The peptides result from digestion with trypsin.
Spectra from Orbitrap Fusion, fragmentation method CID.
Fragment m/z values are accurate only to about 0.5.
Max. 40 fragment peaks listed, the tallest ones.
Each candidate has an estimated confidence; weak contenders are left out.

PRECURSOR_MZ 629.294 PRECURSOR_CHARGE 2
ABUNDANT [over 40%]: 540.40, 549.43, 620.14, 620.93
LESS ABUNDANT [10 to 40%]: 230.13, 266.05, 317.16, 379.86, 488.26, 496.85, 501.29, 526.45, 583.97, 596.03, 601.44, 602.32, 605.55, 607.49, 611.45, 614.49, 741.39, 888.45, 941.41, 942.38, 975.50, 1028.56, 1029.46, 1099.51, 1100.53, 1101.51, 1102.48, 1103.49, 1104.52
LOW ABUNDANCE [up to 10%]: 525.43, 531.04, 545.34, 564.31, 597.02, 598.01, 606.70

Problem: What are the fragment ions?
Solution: y2+ +SC[Carbamidomethyl] 266.05, y10+ 941.41, b1+ +[TMT6plex]-S 317.16, b4+ +GGG 488.26, b5+ +G 545.34, b7++ +GR 379.86, b9++ +FS 496.85, b10++ +S 540.40, b7-NH3+ 741.39, b8-NH3+ 888.45, b9-NH3+ 975.50, precursor-H2O++ 620.14, y10+ iso1 942.38

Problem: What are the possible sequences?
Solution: [TMT6plex]-SGGGGGRFSSC[Carbamidomethyl], almost certain, 99%

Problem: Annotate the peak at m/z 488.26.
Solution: The ion at m/z 488.26 is b4+, corresponding to the first 4 residues (SGGG), charge 1+.

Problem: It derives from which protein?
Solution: Keratin, type II cytoskeletal 1 (KRT1, P04264), residues 39 to 49.

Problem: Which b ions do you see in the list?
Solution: b1, b4, b5, b7, b9 and b10.